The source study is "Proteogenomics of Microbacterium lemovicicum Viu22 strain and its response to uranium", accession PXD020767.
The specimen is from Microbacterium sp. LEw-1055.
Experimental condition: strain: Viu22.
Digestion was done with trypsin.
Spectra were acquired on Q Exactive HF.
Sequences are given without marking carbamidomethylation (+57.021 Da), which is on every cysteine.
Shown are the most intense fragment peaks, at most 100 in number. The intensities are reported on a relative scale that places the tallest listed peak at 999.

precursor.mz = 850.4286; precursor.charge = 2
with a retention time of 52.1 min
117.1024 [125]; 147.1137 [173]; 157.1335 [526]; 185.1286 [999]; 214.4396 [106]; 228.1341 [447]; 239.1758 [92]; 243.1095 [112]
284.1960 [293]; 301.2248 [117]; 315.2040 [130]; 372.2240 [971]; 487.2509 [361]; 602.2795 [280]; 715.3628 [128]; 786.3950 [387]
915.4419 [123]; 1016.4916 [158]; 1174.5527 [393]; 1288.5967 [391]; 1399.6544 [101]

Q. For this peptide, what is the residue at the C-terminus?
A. Lysine, symbol K.

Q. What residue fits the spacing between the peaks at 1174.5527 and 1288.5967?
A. Observed 114.0440, residue mass 114.0429, matched to asparagine (N).

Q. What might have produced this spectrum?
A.
* LAVQNGTTEALDDGPAK (99%)

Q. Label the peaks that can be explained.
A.
y1: 147.1137
a2: 157.1335
b2: 185.1286
internal VQ: 228.1341
internal QN: 243.1095
b3: 284.1960
y3: 315.2040
y4: 372.2240
y5: 487.2509
y6: 602.2795
y7: 715.3628
y8: 786.3950
y9: 915.4419
y10: 1016.4916
y12: 1174.5527
y13: 1288.5967
y14-NH3: 1399.6544

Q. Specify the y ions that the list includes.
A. y1, y3, y4, y5, y6, y7, y8, y9, y10, y12 and y13.

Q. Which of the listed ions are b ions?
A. b2 and b3.